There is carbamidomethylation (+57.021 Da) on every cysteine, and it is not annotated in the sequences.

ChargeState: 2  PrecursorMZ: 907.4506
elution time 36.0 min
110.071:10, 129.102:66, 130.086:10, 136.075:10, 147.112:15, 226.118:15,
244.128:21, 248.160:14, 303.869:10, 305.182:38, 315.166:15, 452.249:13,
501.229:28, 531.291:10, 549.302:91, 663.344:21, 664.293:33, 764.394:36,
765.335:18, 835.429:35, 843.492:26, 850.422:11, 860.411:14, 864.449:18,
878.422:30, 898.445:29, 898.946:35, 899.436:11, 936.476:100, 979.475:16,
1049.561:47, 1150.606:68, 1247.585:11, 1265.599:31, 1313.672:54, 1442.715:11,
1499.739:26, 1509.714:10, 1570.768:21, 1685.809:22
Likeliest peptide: KDAGEYTITATNPFGTK (prob. 99%)
Elemental formula: C80H124N20O28
Monoisotopic mass: 1812.8894 Da
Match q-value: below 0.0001
Observed mass: 1812.887 Da
Order taken from the database: none
Peak labels:
y1: 147.112
y2: 248.160
y3: 305.182
y4: 452.249
y5: 549.302
y6: 663.344
y7: 764.394
y8: 835.429
y9: 936.476
y10: 1049.561
y11: 1150.606
y12: 1313.672
y13: 1442.715
y14: 1499.739
y15: 1570.768
y16: 1685.809
b2: 244.128
b3: 315.166
b5: 501.229
b6: 664.293
b7: 765.335
b8: 878.422
b9: 979.475
b12: 1265.599
b14: 1509.714
y1-H2O: 129.102
y1-NH3: 130.086
y5-H2O: 531.291
b2-H2O: 226.118
b8-H2O: 860.411
b12-H2O: 1247.585
p-H2O++: 898.445
Imm-Y: 136.075
p-H2O++ 13C: 898.946

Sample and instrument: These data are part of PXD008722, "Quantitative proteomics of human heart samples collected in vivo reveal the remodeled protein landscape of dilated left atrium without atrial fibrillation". Sample species: Homo sapiens. Sample details: material: right atrium biopsy; clinical group: mitral valve regurgitation; fraction: 6. Protease for the digest: trypsin. Acquisition details: instrument Q Exactive, fragmentation HCD.